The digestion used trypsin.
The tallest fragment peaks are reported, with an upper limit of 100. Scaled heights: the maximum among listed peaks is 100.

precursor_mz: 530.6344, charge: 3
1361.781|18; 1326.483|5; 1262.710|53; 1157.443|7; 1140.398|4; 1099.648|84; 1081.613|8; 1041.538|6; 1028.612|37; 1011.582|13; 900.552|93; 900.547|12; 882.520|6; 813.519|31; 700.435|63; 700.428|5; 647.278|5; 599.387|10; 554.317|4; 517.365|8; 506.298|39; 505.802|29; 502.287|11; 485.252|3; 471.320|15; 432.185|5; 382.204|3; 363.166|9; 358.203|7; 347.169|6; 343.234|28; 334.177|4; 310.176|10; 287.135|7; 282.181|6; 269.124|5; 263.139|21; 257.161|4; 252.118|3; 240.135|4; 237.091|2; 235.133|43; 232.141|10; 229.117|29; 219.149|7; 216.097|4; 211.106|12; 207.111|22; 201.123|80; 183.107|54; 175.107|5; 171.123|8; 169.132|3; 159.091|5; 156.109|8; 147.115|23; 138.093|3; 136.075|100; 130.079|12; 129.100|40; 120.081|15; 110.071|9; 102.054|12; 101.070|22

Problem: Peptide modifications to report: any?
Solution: No modifications to list.

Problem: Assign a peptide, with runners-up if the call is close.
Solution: EVVYAQSITQKPVK
Estimated probability: 99%
Lower-ranked matches: none found

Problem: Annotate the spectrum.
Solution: 147.115: y1 +K, 343.234: y3 +PV, 599.387: y5 +QK, 700.435: y6 +T, 813.519: y7 +I, 900.552: y8 +S, 1028.612: y9 +Q, 1099.648: y10 +A, 1262.710: y11 +Y, 1361.781: y12 +V, 229.117: b2 +EV, 1011.582: y9-17, 505.802: y9-18(2+), 506.298: y9-17(2+), 211.106: b2-18, 310.176: b3-18, 102.054: a1, 201.123: a2, 216.097: int QS, 257.161: int QK, 263.139: int VY, 269.124: int AQS-18, 287.135: int AQS, 334.177: int VYA, 363.166: int YAQ, 101.070: imm(Q), 136.075: imm(Y)

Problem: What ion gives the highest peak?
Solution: m/z 136.075 corresponds to imm(Y), i.e. the immonium ion of tyrosine.

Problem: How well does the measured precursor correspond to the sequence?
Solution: Calc. m/z 530.6348, error -0.7 ppm.